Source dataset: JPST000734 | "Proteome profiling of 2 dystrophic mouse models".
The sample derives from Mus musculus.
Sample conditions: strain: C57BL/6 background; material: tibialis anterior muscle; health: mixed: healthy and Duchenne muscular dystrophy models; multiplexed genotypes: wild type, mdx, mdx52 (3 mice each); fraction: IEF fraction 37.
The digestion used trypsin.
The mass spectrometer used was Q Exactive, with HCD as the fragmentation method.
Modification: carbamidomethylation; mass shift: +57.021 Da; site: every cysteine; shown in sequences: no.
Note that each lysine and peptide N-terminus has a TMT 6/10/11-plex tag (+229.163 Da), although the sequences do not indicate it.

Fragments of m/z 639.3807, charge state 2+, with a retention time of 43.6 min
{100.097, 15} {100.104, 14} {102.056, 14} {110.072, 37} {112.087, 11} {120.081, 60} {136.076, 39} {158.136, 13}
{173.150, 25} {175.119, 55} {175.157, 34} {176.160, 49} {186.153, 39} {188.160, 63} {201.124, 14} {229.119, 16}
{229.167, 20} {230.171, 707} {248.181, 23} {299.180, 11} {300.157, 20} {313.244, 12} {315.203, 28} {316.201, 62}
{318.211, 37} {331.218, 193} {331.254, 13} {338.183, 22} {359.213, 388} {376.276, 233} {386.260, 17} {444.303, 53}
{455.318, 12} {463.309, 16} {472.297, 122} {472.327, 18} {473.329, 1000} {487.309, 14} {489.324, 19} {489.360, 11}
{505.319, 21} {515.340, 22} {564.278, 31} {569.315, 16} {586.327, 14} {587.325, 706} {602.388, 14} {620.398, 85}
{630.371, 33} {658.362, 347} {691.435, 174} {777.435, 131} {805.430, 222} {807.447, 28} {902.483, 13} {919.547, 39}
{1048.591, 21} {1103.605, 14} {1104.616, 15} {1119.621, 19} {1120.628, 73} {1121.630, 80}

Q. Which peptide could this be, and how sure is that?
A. ELDAFPK
Assignment confidence: 99%

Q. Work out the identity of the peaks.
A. 376.276 [y_1]; 473.329 [y_2]; 620.398 [y_3]; 691.435 [y_4]; 919.547 [y_6]; 359.213 [b_1]; 472.297 [b_2]; 587.325 [b_3]; 658.362 [b_4]; 805.430 [b_5]; 902.483 [b_6]; 455.318 [y_2-H2O]; 602.388 [y_3-H2O]; 569.315 [b_3-H2O]; 331.218 [a_1]; 444.303 [a_2]; 777.435 [a_5]; 630.371 [precursor-H2O(2+)]; 201.124 [int. LD-CO]; 229.119 [int. LD]; 300.157 [int. LDA]; 102.056 [immonium E]; 120.081 [immonium F]; 230.171 [tag ion]